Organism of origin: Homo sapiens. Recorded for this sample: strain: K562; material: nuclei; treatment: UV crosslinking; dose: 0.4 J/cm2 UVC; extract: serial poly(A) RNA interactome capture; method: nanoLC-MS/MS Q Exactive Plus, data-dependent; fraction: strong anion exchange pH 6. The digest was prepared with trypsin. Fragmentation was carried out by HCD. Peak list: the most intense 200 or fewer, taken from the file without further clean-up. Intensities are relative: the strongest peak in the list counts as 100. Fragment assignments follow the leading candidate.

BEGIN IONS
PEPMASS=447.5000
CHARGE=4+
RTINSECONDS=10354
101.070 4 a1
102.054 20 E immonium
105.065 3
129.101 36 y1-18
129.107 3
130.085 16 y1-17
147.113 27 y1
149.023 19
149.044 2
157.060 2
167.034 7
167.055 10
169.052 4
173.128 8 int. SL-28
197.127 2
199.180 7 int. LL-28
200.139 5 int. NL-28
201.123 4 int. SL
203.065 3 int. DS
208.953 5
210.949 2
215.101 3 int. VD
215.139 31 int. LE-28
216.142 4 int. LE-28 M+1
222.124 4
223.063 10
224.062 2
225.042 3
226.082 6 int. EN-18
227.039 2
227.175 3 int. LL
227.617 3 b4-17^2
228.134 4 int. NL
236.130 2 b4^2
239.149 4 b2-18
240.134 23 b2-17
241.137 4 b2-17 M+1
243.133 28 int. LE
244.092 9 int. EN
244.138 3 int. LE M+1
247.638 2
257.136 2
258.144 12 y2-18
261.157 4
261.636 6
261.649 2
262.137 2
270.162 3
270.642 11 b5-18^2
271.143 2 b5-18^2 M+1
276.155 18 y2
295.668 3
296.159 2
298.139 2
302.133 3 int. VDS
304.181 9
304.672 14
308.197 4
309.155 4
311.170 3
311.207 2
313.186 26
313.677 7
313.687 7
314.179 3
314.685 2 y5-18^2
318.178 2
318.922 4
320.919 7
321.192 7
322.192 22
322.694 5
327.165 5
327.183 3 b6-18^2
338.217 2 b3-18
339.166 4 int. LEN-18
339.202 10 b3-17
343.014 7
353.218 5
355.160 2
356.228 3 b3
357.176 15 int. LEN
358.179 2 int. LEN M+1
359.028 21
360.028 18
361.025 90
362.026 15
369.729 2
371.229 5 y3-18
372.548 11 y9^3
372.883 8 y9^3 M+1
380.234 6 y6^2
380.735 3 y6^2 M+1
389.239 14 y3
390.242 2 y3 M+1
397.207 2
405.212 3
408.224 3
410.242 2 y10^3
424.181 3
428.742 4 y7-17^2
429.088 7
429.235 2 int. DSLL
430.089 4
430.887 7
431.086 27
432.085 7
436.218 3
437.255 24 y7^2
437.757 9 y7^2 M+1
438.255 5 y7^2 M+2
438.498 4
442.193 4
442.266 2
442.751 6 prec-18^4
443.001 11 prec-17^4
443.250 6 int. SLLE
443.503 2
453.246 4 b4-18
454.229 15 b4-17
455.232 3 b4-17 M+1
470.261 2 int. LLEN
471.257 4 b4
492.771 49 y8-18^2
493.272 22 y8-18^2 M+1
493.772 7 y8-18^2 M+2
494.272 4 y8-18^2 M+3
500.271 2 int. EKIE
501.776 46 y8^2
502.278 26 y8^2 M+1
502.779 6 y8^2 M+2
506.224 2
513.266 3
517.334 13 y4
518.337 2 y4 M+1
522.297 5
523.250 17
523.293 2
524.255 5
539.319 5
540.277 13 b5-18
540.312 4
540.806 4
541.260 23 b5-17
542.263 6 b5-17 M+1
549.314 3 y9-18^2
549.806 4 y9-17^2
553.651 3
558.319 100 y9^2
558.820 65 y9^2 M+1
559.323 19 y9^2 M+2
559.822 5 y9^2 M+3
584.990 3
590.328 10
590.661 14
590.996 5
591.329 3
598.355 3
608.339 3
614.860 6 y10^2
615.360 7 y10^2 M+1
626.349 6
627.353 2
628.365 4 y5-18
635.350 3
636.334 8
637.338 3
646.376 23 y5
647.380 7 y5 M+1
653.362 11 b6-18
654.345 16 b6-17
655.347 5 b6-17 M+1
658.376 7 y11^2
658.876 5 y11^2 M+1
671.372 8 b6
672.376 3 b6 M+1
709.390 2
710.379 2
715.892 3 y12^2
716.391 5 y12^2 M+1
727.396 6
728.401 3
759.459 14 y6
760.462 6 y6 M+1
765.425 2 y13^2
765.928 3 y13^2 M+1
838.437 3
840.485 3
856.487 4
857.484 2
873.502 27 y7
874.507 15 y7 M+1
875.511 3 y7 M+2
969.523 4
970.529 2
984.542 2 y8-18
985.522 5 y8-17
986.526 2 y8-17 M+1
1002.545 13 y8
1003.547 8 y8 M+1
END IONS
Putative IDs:
* QKVDSLLENLEKIEK isolated at M+1, 90%
Formula: C78H136N20O27
Theoretical neutral mass: 1784.9884 Da
Residues the ladder does not order: Q1-K2